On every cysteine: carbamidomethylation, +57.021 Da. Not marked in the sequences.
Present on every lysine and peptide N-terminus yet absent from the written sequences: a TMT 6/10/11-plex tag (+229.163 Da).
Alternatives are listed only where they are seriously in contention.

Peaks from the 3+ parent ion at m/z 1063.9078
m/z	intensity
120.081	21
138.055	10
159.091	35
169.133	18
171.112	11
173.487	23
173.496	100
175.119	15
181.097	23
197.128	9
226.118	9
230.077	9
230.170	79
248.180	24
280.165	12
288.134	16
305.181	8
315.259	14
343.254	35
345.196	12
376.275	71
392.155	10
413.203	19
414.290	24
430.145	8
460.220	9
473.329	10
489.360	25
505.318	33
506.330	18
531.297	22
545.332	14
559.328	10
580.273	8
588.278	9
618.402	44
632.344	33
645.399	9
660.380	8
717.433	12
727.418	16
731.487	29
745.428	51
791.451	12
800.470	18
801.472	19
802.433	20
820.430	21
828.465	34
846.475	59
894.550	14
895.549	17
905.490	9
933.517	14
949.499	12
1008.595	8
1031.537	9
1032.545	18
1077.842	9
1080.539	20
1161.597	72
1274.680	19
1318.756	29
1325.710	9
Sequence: DSVTITWEIPTVDGGAPVNNYIIEK (confidence 0.99)
Modified residues: only the fixed ones | Chemical formula: C139[13C]8H231N31[15N]2O45 | Precursor error: +0.2 ppm | Bonds covered: 15 of 24 | Residues whose order the peaks leave open: S2-V3, P10-A16, P17-N19
Ions assigned: [(230.170, "cleaved tag"), (1161.597, "b8"), (376.275, "y1"), (846.475, "b6"), (745.428, "b5"), (618.402, "y3"), (159.091, "Imm-W"), (828.465, "b6-H2O"), (505.318, "y2"), (632.344, "b4"), (1318.756, "y9"), (731.487, "y4"), (531.297, "b3"), (1274.680, "b9"), (413.203, "PTVD internal"), (169.133, "PV-CO internal"), (1032.545, "b7"), (727.418, "b5-H2O"), (288.134, "TW internal"), (894.550, "y5"), (717.433, "a5"), (345.196, "b1"), (392.155, "NNY internal"), (197.128, "PV internal"), (588.278, "PVNNY internal"), (226.118, "GAP internal"), (230.077, "DGG internal"), (1008.595, "y6")]
Likely interfering peptide: LAMQEFMILPVGASSFR, charge 2, m/z 1063.57; its peaks: y1 175.119, b2 414.290, b3 545.332, b5 802.433, y8 820.430, y9 933.517, b6 949.499, b7 1080.539

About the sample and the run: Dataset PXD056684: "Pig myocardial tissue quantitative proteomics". Taxonomy: Sus scrofa domesticus. Experimental condition: strain: Large White; material: myocardial tissue. The proteins had been digested by trypsin. Note that the data were acquired on Orbitrap Fusion with HCD fragmentation.